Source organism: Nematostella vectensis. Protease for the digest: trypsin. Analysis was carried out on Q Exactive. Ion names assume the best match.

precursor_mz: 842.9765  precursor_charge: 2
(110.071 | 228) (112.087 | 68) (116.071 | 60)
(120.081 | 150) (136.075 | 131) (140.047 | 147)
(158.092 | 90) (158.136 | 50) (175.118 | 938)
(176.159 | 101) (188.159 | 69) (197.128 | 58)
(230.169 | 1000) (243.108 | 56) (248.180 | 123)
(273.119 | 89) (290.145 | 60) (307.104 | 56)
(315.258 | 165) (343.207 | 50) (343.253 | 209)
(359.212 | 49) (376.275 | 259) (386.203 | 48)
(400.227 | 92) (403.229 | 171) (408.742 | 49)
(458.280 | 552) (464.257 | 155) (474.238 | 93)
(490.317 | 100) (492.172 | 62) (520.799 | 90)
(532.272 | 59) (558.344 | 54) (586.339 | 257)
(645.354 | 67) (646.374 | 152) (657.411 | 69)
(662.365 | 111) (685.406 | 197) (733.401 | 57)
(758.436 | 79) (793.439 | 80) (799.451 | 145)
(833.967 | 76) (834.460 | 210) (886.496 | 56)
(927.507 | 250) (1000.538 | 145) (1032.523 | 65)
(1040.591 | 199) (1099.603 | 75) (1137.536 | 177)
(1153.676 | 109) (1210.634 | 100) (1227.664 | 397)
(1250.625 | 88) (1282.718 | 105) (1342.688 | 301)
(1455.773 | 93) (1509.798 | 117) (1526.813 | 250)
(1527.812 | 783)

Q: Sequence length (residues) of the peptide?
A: 12 residues.

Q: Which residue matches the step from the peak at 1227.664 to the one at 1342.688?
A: Measured gap 115.024 versus residue mass 115.027: a match to aspartate (D).

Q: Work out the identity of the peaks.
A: 175.118 (y1), 290.145 (y2), 403.229 (y3), 532.272 (y4), 645.354 (y5), 758.436 (y6), 886.496 (y7), 1000.538 (y8), 1099.603 (y9), 1227.664 (y10), 1342.688 (y11), 343.253 (b1), 458.280 (b2), 586.339 (b3), 685.406 (b4), 799.451 (b5), 927.507 (b6), 1040.591 (b7), 1153.676 (b8), 1282.718 (b9), 158.092 (y1-NH3), 273.119 (y2-NH3), 386.203 (y3-NH3), 1210.634 (y10-NH3), 315.258 (a1), 558.344 (a3), 657.411 (a4), 833.967 (parent-H2O^2), 834.460 (parent-NH3^2), 243.108 (internal NQ), 112.087 (immonium R-NH3), 230.169 (intact tag)

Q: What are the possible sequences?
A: (tmt)-IDQVNQLLELDR
Assignment confidence: confident, 99%

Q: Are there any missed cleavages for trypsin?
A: Missed cleavages: none.

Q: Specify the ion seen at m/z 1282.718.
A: Identity of m/z 1282.718: b9 - the first 9 residues (IDQVNQLLE), charge 1+.